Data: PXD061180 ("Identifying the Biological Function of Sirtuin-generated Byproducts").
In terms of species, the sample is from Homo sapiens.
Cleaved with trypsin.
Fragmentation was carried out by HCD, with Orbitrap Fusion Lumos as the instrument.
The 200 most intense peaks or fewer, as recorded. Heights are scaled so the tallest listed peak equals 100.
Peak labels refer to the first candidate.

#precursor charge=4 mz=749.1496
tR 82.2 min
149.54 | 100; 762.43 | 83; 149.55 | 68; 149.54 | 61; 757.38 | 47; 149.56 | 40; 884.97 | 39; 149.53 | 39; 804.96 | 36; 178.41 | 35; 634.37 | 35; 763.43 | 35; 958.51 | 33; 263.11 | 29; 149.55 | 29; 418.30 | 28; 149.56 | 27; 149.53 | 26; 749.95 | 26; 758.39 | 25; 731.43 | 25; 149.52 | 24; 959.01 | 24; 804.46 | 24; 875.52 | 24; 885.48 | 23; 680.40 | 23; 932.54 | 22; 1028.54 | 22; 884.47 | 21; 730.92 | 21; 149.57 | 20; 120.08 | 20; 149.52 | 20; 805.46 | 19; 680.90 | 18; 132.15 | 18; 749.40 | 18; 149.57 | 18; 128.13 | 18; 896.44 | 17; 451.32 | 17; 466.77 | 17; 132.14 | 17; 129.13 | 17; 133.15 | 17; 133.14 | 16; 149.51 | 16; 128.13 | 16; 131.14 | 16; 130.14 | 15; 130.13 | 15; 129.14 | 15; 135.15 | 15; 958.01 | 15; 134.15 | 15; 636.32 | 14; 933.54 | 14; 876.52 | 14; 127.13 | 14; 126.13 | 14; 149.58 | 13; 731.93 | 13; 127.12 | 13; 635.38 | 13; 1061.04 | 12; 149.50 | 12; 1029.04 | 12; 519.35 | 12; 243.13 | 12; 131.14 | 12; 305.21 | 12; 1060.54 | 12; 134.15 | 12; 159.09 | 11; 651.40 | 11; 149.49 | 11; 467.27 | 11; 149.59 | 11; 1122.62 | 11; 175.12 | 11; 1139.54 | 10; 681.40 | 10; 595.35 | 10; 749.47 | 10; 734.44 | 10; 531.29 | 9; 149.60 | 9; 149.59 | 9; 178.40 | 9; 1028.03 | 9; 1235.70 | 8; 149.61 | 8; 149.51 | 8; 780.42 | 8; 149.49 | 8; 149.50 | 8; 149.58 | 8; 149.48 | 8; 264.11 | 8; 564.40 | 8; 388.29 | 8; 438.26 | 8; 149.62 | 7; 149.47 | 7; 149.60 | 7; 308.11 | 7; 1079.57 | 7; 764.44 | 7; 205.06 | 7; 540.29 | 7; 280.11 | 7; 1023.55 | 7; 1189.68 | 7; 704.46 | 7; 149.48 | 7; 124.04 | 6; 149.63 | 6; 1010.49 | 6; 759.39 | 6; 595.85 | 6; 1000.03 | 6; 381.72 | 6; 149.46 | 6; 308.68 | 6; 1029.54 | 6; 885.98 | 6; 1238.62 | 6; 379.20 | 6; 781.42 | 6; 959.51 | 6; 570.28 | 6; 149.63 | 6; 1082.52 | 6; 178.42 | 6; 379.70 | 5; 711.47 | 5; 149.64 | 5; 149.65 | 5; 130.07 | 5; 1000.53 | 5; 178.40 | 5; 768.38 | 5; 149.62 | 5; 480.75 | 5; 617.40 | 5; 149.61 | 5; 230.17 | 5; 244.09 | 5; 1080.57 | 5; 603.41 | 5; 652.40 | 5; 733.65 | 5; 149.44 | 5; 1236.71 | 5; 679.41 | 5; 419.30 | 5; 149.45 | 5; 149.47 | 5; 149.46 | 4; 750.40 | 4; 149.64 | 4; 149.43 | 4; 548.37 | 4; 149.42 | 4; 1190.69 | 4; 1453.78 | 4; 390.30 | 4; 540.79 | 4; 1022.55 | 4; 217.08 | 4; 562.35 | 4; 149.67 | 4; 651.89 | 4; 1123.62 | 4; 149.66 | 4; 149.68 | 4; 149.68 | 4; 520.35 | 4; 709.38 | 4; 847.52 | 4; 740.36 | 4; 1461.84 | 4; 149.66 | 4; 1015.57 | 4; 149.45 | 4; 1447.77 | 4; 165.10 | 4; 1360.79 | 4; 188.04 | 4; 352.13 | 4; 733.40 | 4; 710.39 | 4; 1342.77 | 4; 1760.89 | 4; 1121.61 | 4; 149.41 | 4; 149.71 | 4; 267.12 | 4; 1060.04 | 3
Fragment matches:
175.12: y1 +R
531.29: y4 +QVE
757.38: y6 +PE
379.20: y6²⁺
1189.68: y7 +K(+304.21)
595.35: y7²⁺
651.89: y8²⁺ +L
680.40: y9²⁺ +G
730.92: y10²⁺ +T
804.46: y11²⁺ +F
884.47: y12²⁺ +C(+57.02)
958.01: y13²⁺ +F
1060.04: y15²⁺ +GM(+15.99)
418.30: b1 +(+304.21)-I
519.35: b2 +T
634.37: b3 +D
762.43: b4 +Q
875.52: b5 +I
932.54: b6 +G
1079.57: b7 +M(+15.99)
740.36: y6-NH3
1342.77: y9-NH3
1028.03: y15-CH4SO²⁺
1015.57: b7-CH4SO
390.30: a1
734.44: a4
847.52: a5
352.13: internal GM(+15.99)F
603.41: internal GLK(+304.21)
704.46: internal TGLK(+304.21)
120.08: immonium F
305.21: whole tag
126.13: reporter ion
127.12: reporter ion
127.13: reporter ion
128.13: reporter ion
128.13: reporter ion
129.13: reporter ion
129.14: reporter ion
130.13: reporter ion
130.14: reporter ion
131.14: reporter ion
131.14: reporter ion
132.14: reporter ion
132.15: reporter ion
133.14: reporter ion
133.15: reporter ion
134.15: reporter ion
134.15: reporter ion
135.15: reporter ion
379.70: y6²⁺ iso1
419.30: b1 iso1
520.35: b2 iso1
595.85: y7²⁺ iso1
635.38: b3 iso1
680.90: y9²⁺ iso1
681.40: y9²⁺ iso2
731.43: y10²⁺ iso1
731.93: y10²⁺ iso2
758.39: y6 iso1
759.39: y6 iso2
763.43: b4 iso1
764.44: b4 iso2
804.96: y11²⁺ iso1
805.46: y11²⁺ iso2
876.52: b5 iso1
884.97: y12²⁺ iso1
885.48: y12²⁺ iso2
885.98: y12²⁺ iso3
933.54: b6 iso1
958.51: y13²⁺ iso1
959.01: y13²⁺ iso2
959.51: y13²⁺ iso3
1080.57: b7 iso1
1190.69: y7 iso1
Candidate: (+304.21)-ITDQIGM(+15.99)FC(+57.02)FTGLK(+304.21)PEQVER
Confidence in the match: 0.99
Modified residues: a TMTpro tag on the N-terminus, oxidation on M7, carbamidomethylation on C9 and a TMTpro tag on K14
Molecular formula: C120[13C]14H215N29[15N]4O39S2
Share of listed intensity explained: 47%
Bond coverage: 16 of 19
From protein: Aspartate aminotransferase, mitochondrial (GOT2, P00505)
Specificity: one end was not made by the enzyme
Stretches of unproven order: P15-E16, Q17-E19